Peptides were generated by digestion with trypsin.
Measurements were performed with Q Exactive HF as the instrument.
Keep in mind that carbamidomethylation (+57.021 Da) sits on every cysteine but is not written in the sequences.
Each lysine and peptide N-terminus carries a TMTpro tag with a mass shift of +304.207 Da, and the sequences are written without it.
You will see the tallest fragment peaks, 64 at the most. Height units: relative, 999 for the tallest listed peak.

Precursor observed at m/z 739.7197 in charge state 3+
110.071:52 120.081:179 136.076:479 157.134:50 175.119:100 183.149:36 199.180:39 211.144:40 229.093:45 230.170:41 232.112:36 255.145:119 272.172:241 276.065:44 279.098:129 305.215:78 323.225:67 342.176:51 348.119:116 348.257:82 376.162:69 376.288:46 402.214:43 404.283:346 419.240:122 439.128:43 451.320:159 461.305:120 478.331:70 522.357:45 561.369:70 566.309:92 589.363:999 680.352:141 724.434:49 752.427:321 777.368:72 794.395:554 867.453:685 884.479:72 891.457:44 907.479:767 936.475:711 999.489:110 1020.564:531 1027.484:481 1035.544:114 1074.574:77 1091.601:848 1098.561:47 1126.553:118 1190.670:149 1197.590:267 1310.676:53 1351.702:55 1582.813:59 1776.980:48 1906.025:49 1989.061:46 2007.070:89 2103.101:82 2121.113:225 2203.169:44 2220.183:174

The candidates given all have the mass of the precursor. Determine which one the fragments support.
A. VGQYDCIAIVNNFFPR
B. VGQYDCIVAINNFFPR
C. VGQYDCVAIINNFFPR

C = VGQYDCVAIINNFFPR. Per candidate, the matched b and y ions number 13 for A, 15 for B and 19 for C.

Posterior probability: 99%
Identified fragments:
  175.12 y1
  272.17 y2
  419.24 y3
  566.31 y4
  680.35 y5
  794.40 y6
  907.48 y7
  1020.56 y8
  1091.60 y9
  1190.67 y10
  404.28 b1
  461.31 b2
  589.36 b3
  752.43 b4
  867.45 b5
  1027.48 b6
  1126.55 b7
  1197.59 b8
  1310.68 b9
  255.15 y2-NH3
  402.21 y3-NH3
  777.37 y6-NH3
  1074.57 y9-NH3
  376.29 a1
  561.37 a3
  724.43 a4
  999.49 a6
  1098.56 a7
  229.09 NN internal
  276.07 DC internal
  279.10 YD internal
  342.18 INN internal
  376.16 NNF internal
  439.13 YDC internal
  120.08 imm F
  136.08 imm Y
  305.22 intact tag